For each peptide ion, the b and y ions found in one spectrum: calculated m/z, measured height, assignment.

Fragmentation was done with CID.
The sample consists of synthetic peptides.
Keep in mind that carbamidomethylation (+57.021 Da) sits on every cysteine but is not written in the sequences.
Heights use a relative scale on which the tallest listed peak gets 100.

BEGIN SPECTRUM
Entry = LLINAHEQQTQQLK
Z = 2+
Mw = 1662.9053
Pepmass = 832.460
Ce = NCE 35
# Ion m/z|norm. int.|assignment
1139.5803|100|y9
719.3759|78|y12^2+
1002.5214|72|y8
662.3984|62|b6
791.4410|41|b7
1047.5582|40|b9
1210.6174|36|y10
617.3617|34|y5
873.4789|33|y7
702.8651|31|b12^2+
745.4203|28|y6
775.9179|26|y13^2+
919.4996|22|b8
1276.6644|22|b11
1324.6604|20|y11
1404.7230|20|b12
1148.6058|19|b10
570.2938|18|y9^2+
759.4072|16|b13^2+
516.3140|13|y4
1517.8070|13|b13
638.8359|10|b11^2+
454.3024|9|b4
525.3395|9|b5
260.1969|6|y2
388.2554|6|y3
460.2534|6|b8^2+
1437.7445|6|y12
605.8124|5|y10^2+
501.7644|4|y8^2+
574.8066|3|b10^2+
340.2595|2|b3
524.2827|2|b9^2+
END SPECTRUM

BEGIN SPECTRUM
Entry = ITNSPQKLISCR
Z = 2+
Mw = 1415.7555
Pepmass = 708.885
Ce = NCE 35
# Ion m/z|norm. int.|assignment
1001.5561|100|y8
652.3430|59|y11^2+
535.2657|50|y4
648.3497|50|y5
422.1816|45|y3
601.8192|45|y10^2+
544.7977|27|y9^2+
995.5884|27|b9
501.2817|23|y8^2+
776.4447|18|y6
882.5043|18|b8
1088.5881|18|y9
904.5033|14|y7
1202.6310|14|y10
416.2140|9|b4
769.4203|9|b7
335.1496|5|y2
END SPECTRUM

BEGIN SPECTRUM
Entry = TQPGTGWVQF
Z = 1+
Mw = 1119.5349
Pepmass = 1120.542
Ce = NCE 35
# Ion m/z|norm. int.|assignment
891.4359|100|y8
827.4046|9|b8
955.4632|7|b9
728.3362|3|b7
END SPECTRUM

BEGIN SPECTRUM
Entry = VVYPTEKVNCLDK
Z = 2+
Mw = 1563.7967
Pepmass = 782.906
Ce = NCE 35
# Ion m/z|norm. int.|assignment
683.8372|100|y11^2+
602.3055|60|y10^2+
1203.6038|27|y10
649.2974|7|y5
748.3658|7|y6
876.4608|7|y7
733.3714|5|y12^2+
1366.6671|5|y11
1106.5510|4|y9
1418.6985|4|b12
689.3505|3|b6
1005.5034|3|y8
362.2074|2|b3
535.2545|2|y4
553.7792|2|y9^2+
652.3394|2|b11^2+
709.8528|2|b12^2+
916.5139|2|b8
262.1397|1|y2
503.2553|1|y8^2+
1030.5568|1|b9
1303.6715|1|b11
END SPECTRUM

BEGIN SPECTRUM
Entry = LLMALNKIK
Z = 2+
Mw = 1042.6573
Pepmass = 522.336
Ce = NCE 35
# Ion m/z|norm. int.|assignment
817.4964|100|y7
409.2519|66|y7^2+
686.4559|44|y6
465.7939|29|y8^2+
615.4188|25|y5
227.1754|24|b2
897.5590|23|b8
502.3347|15|y4
784.4750|7|b7
429.2530|6|b4
358.2159|5|b3
260.1969|4|y2
930.5805|3|y8
388.2918|2|y3
542.3371|2|b5
656.3800|2|b6
END SPECTRUM